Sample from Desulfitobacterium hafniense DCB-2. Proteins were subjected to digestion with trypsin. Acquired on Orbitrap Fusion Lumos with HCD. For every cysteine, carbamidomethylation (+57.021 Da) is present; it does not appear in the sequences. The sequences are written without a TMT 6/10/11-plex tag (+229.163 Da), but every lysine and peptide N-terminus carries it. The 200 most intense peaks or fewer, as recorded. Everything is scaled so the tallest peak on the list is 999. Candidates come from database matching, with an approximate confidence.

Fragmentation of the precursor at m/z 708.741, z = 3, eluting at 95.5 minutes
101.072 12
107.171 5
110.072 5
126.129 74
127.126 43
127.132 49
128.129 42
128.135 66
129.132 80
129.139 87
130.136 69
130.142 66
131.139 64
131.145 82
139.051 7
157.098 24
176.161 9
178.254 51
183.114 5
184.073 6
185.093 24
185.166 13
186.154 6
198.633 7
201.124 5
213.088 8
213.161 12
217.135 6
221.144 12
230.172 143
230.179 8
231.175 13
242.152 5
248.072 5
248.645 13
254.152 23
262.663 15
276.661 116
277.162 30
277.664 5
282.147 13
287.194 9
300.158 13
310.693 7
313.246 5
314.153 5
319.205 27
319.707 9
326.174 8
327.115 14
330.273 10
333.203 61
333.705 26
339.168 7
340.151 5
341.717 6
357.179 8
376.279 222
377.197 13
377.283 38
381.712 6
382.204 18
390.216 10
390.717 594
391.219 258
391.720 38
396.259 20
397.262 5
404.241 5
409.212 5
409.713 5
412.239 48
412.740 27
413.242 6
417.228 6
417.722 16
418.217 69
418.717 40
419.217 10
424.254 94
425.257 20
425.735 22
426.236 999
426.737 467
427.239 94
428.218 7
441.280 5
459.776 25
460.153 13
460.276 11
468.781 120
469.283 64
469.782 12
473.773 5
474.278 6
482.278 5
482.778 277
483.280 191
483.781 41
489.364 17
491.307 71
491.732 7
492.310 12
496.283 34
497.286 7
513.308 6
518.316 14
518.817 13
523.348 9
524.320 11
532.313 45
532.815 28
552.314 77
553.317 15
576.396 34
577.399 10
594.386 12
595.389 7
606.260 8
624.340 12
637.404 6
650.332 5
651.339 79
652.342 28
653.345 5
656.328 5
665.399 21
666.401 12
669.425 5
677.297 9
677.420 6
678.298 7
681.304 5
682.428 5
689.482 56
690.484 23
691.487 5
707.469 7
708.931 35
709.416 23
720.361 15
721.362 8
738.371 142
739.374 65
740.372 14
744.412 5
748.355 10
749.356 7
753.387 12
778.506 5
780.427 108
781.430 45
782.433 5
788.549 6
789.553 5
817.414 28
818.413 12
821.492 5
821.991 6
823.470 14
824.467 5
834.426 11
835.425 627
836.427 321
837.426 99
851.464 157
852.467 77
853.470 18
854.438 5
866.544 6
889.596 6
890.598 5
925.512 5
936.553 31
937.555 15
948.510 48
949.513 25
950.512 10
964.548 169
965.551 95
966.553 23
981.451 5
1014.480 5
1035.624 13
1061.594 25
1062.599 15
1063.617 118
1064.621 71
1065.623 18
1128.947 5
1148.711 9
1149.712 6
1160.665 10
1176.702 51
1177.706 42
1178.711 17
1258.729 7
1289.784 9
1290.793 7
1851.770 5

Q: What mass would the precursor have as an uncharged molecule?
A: (m/z − 1.00728) × 3 = 2123.201 Da.

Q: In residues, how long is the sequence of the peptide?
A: 15 residues.

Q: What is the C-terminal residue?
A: Lysine, symbol K.

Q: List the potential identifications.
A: GHQLDALVLIPSCDK, 99%

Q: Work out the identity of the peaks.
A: 426.236 = b6^2+, 835.425 = y5, 390.717 = b5^2+, 426.737 = b6^2+ isotope, 836.427 = y5 isotope, 482.778 = b7^2+, 391.219 = b5^2+ isotope, 376.279 = y1, 483.280 = b7^2+ isotope, 964.548 = b7, 851.464 = b6, 230.172 = tag ion, 738.371 = y4, 1063.617 = b8, 276.661 = b3^2+, 780.427 = b5, 837.426 = y5 2nd isotope, 965.551 = b7 isotope, 424.254 = b2, 427.239 = b6^2+ 2nd isotope, 129.139 = reporter, 131.145 = reporter, 129.132 = reporter, 651.339 = y3, 852.467 = b6 isotope, 552.314 = b3, 126.129 = reporter, 1064.621 = b8 isotope, 491.307 = y2, 130.136 = reporter, 418.217 = y5^2+, 128.135 = reporter, 130.142 = reporter, 739.374 = y4 isotope, 131.139 = reporter, 333.203 = b4^2+, 1176.702 = b9, 127.132 = reporter, 948.510 = y6, 532.313 = b8^2+, 781.430 = b5 isotope, 127.126 = reporter, 128.129 = reporter, 1177.706 = b9 isotope, 483.781 = b7^2+ 2nd isotope, 418.717 = y5^2+ isotope, 391.720 = b5^2+ 2nd isotope, 377.283 = y1 isotope, 936.553 = a7, 277.162 = b3^2+ isotope, 817.414 = y5-H2O, 652.342 = y3 isotope, 532.815 = b8^2+ isotope, 333.705 = b4^2+ isotope, 1061.594 = y7, 949.513 = y6 isotope, 157.098 = int(PS-CO), 185.093 = int(PS), 966.553 = b7 2nd isotope, 665.399 = b4, 396.259 = a2, 425.257 = b2 isotope, 382.204 = b5-NH3^2+, 1065.623 = b8 2nd isotope, 853.470 = b6 2nd isotope, 1178.711 = b9 2nd isotope, 417.722 = b6-NH3^2+, 1062.599 = y7 isotope, 553.317 = b3 isotope, 937.555 = a7 isotope, 720.361 = y4-H2O, 740.372 = y4 2nd isotope, 823.470 = a6, 460.153 = int(PSCD), 300.158 = int(LDA), 1035.624 = a8, 231.175 = tag ion isotope, 185.166 = int(LV-CO), 213.161 = int(LV), 101.072 = imm Q, 818.413 = y5-H2O isotope, 492.310 = y2 isotope, 666.401 = b4 isotope, 524.320 = a3, 419.217 = y5^2+ 2nd isotope, 950.512 = y6 2nd isotope, 1160.665 = y8, 1289.784 = b10, 287.194 = b1, 1148.711 = a9, 357.179 = int(QLD), 721.362 = y4-H2O isotope, 326.174 = y3^2+, 1290.793 = b10 isotope, 428.218 = int(QLDA), 637.404 = a4, 417.228 = b6-H2O^2+, 1149.712 = a9 isotope, 381.712 = b5-H2O^2+, 474.278 = y2-NH3, 413.242 = int(LDAL), 397.262 = a2 isotope, 409.212 = y5-H2O^2+, 824.467 = a6 isotope, 110.072 = imm H, 782.433 = b5 2nd isotope, 473.773 = b7-H2O^2+, 248.072 = int(SC), 653.345 = y3 2nd isotope, 277.664 = b3^2+ 2nd isotope, 242.152 = int(QL), 409.713 = y5-H2O^2+ isotope